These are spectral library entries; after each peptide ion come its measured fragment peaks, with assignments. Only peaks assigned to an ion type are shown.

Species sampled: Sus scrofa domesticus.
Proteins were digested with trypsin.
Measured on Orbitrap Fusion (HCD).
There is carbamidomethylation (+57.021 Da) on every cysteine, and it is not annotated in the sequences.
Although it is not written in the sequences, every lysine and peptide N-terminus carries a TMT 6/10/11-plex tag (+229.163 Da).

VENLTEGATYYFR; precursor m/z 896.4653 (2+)
120.0807 85 imm(F)
136.0755 328 imm(Y)
158.0922 89 y1-NH3
175.1187 586 y1
230.1698 999 whole tag
301.2431 287 a1
305.1602 116 y2-NH3
329.2380 271 b1
430.2852 114 a2
458.2802 263 b2
572.3224 278 b3
657.4120 100 a4
685.4061 151 b4
786.4525 115 b5
877.4156 193 y7
887.9474 122 prec-NH3++
915.4935 124 b6
972.5136 96 b7
1043.5499 151 b8
1107.5048 110 y9
1144.5963 96 b9
1334.6296 113 y11
ID confidence: probable

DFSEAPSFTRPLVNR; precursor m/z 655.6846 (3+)
102.0549 96 imm(E)
120.0807 364 imm(F)
175.1187 686 y1
230.1698 999 whole tag
272.1351 124 y2-NH3
345.1967 362 b1
492.2645 121 b2
579.2963 229 b3
593.8367 129 y10++
598.3661 562 y5
629.3556 365 y11++
650.0115 143 prec-NH3+++
680.3441 174 a4
708.3387 787 b4
751.3813 107 a5
779.3751 528 b5
789.4105 101 b12++
810.9269 258 y14++
811.4277 337 y14++ 13C
838.4861 169 y7-NH3
963.4592 117 b7
985.5559 114 y8-NH3
1072.5825 133 y9-NH3
1169.6378 202 y10-NH3
ID confidence: confident